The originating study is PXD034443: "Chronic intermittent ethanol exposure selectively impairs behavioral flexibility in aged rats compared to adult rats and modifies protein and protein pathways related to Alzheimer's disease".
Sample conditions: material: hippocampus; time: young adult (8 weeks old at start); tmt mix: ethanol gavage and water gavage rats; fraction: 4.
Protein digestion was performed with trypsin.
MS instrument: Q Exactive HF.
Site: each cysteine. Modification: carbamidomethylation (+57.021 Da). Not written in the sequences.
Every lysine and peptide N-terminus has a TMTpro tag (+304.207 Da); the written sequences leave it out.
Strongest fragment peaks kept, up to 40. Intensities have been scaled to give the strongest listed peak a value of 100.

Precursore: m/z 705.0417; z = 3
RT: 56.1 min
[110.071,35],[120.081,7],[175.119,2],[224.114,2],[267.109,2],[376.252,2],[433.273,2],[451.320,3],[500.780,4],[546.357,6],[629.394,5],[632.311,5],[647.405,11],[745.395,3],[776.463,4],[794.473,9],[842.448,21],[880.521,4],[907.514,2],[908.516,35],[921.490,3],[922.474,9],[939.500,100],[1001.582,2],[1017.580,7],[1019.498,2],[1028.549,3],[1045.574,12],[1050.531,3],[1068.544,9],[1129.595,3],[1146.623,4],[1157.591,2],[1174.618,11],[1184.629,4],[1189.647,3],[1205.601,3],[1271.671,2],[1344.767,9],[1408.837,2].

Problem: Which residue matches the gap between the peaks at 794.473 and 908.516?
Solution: Peak-to-peak difference 114.043; matches asparagine (N), residue mass 114.043.

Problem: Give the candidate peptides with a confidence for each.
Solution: AGLTFNHEPPLSQNQR - almost certain, 99%

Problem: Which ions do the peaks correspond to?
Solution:
ion	m/z
imm(H)	110.071
imm(F)	120.081
y1	175.119
HE internal	267.109
b1	376.252
b2	433.273
b3	546.357
b4-H2O	629.394
y5	632.311
b4	647.405
y6	745.395
b5-H2O	776.463
b5	794.473
y7	842.448
a6	880.521
b6	908.516
y8-H2O	921.490
y8-NH3	922.474
y8	939.500
a7	1017.580
b7-NH3	1028.549
b7	1045.574
y9-H2O	1050.531
y9	1068.544
a8	1146.623
b8-NH3	1157.591
b8	1174.618
y10	1205.601
b9	1271.671

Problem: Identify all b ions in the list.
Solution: b1, b2, b3, b4, b5, b6, b7, b8 and b9.

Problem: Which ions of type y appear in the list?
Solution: y1, y5, y6, y7, y8, y9 and y10.